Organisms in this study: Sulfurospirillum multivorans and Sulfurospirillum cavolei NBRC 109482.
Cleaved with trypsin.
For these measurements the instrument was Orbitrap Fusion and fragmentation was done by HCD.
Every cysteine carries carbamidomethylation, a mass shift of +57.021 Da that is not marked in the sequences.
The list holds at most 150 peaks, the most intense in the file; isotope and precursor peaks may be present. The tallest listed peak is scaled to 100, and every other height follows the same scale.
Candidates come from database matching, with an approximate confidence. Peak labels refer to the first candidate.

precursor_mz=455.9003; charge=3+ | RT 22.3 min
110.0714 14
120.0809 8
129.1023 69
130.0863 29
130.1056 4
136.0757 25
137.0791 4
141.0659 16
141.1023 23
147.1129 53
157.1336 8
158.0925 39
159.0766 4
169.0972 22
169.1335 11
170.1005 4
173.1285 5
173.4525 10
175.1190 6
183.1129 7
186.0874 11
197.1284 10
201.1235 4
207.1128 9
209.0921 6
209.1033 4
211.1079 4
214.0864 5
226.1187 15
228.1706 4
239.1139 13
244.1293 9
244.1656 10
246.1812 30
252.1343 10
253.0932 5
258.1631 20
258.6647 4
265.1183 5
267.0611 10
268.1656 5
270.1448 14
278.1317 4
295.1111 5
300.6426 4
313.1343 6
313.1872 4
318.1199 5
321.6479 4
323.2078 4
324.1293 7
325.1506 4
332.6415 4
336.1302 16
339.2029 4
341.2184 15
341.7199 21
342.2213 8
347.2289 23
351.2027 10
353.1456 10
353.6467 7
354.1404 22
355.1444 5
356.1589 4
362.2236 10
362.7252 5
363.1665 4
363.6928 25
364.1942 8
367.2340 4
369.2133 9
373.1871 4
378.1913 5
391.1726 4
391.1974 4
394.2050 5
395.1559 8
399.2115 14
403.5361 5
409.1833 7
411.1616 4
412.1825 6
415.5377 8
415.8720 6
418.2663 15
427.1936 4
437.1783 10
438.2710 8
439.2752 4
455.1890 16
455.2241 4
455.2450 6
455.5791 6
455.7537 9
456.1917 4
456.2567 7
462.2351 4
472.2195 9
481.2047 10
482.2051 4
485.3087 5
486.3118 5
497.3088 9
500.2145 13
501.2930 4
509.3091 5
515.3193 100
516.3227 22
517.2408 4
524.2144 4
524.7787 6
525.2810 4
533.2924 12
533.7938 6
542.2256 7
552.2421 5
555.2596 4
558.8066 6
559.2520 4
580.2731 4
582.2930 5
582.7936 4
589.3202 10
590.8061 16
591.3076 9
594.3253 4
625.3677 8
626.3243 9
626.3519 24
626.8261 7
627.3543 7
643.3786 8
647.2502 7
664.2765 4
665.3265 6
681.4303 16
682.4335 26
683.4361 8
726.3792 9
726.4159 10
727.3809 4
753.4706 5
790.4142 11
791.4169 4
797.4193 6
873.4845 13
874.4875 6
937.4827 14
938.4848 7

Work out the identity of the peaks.
147.1129 y1 +K
246.1812 y2 +V
347.2289 y3 +T
418.2663 y4 +A
515.3193 y5 +P
258.1631 y5^2+
643.3786 y6 +Q
790.4142 y7 +M[Oxidation]
937.4827 y8 +F
533.2924 y9^2+ +K
590.8061 y10^2+ +D
394.2050 y10^3+
626.3243 y11^2+ +A
186.0874 b2 +NA
129.1023 y1-H2O
130.0863 y1-NH3
228.1706 y2-H2O
201.1235 y4-NH3^2+
497.3088 y5-H2O
625.3677 y6-H2O
626.3519 y6-NH3
313.1872 y6-H2O^2+
726.4159 y7-CH4SO
873.4845 y8-CH4SO
501.2930 y9-CH4SO^2+
524.7787 y9-NH3^2+
558.8066 y10-CH4SO^2+
582.2930 y10-NH3^2+
594.3253 y11-CH4SO^2+
412.1825 b4-NH3
559.2520 b5-NH3
552.2421 b10-NH3^2+
158.0925 a2
252.1343 internal-PAT-H2O
270.1448 internal-PAT
369.2133 internal-PATV
391.1974 internal-DKF
462.2351 internal-ADKF
120.0809 immonium F
130.1056 y1-H2O 13C
258.6647 y5^2+ 13C
516.3227 y5 13C
525.2810 y9-NH3^2+ 13C
533.7938 y9^2+ 13C
582.7936 y10-NH3^2+ 13C
591.3076 y10^2+ 13C
626.8261 y11^2+ 13C
627.3543 y6-NH3 13C
791.4169 y7 13C
874.4875 y8-CH4SO 13C
938.4848 y8 13C

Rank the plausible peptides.
1. NADKFM[Oxidation]QPATVK	0.99